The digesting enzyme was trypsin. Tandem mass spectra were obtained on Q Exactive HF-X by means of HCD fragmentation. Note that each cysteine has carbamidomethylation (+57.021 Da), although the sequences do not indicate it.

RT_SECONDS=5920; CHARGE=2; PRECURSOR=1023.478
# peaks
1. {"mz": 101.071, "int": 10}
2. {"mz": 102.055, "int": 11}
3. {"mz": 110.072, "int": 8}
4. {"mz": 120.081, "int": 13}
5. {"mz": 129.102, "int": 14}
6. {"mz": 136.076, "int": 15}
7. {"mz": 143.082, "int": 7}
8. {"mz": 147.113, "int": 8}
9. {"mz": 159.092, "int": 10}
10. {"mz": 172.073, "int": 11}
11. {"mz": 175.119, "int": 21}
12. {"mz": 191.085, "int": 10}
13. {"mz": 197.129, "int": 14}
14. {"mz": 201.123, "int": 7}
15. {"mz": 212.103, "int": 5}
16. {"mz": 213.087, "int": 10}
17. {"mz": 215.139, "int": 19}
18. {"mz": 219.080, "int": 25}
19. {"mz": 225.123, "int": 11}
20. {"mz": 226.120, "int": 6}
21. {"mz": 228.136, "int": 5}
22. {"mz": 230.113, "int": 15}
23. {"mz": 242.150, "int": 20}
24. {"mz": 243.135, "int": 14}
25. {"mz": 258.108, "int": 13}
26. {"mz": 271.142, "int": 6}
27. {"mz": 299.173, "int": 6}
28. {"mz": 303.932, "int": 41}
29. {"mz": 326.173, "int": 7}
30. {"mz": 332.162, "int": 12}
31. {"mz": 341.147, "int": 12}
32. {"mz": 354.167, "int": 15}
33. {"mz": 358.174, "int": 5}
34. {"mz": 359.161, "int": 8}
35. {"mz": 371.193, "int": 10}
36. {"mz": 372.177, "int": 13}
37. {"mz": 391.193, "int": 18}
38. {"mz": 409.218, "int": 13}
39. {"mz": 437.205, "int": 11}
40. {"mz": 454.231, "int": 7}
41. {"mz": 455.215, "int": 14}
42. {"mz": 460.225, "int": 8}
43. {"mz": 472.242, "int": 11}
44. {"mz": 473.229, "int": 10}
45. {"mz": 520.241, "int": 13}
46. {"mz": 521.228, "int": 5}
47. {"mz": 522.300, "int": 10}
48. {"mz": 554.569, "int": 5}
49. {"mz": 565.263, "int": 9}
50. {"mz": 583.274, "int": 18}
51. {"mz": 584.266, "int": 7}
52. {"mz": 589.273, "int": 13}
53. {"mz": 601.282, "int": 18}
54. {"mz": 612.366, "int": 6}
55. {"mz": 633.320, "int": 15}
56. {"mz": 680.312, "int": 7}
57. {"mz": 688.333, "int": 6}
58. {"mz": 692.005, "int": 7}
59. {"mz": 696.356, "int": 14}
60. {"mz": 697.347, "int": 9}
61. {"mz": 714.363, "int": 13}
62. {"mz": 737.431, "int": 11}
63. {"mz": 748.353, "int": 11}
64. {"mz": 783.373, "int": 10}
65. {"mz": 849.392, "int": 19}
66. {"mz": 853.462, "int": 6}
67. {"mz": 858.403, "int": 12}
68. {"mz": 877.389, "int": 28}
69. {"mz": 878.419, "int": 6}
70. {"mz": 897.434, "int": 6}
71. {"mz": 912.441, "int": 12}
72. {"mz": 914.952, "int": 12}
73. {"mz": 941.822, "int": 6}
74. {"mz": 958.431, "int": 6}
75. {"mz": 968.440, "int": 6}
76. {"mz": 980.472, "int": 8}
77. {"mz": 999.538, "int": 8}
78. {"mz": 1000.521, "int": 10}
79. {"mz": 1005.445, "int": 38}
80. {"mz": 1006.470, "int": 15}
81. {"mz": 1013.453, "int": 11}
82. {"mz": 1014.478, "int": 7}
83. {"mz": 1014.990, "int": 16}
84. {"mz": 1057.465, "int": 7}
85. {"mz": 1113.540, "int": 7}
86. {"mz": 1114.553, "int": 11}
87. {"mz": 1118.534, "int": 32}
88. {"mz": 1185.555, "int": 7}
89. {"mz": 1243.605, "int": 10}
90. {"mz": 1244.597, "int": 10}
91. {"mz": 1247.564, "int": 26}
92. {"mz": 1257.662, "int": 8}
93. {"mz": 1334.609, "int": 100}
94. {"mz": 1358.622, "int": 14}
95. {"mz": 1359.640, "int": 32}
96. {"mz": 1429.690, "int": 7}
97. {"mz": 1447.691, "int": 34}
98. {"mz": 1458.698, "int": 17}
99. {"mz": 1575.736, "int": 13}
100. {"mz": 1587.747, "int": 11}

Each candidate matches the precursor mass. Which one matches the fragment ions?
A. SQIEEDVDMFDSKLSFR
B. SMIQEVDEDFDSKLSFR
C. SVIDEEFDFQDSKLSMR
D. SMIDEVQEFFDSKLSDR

Option B, SMIQEVDEDFDSKLSFR. b and y ions matched to peaks: 5 for A, 13 for B, 1 for C and 5 for D.

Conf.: very high, 99%
Assignments: imm(Q) at 101.07, imm(E) at 102.06, imm(F) at 120.08, y1 at 175.12, a2 at 191.09, b2 at 219.08, b3 at 332.16, y3 at 409.22, b4 at 460.23, y4 at 522.30, b5 at 589.27, b6 at 688.33, y6 at 737.43, y14-NH3(2+) at 849.39, y8 at 999.54, precursor-H2O(2+) at 1014.48, y9 at 1114.55, y10 at 1243.61, y11 at 1358.62